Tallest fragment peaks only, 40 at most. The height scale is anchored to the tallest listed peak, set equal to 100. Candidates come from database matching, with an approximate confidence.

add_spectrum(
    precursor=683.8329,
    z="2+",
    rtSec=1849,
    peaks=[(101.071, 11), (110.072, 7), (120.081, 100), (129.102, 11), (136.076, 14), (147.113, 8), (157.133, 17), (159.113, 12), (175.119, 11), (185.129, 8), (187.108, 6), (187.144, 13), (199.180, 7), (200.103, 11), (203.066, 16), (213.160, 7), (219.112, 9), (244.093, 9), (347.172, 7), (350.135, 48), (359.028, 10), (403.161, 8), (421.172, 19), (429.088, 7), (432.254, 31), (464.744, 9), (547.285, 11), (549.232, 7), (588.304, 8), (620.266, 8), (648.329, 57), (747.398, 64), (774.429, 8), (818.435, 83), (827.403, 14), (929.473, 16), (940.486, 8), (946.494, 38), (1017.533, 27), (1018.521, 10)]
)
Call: SDFAQAVTDSGIR
How sure: high, 99%
Next best: none
PTMs: none
Molecular formula: C57H91N17O22
Calculated mass: 1365.6525 Da
Mass error: -0.9 ppm
Bond coverage: 9 of 12
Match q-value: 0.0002
Matched peaks: 175.12 y1 | 432.25 y4 | 547.29 y5 | 648.33 y6 | 747.40 y7 | 818.44 y8 | 946.49 y9 | 1017.53 y10 | 203.07 b2 | 350.14 b3 | 421.17 b4 | 549.23 b5 | 620.27 b6 | 929.47 y9-NH3 | 464.74 y9-H2O(2+) | 403.16 b4-H2O | 200.10 int AQ | 219.11 int FA | 347.17 int FAQ | 101.07 imm Q | 120.08 imm F

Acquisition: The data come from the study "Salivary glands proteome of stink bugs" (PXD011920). Recorded for this sample: material: salivary glands (mature females); extract: soluble protein, trypsin digest. For digestion, trypsin was used. The instrument used was Q Exactive Plus.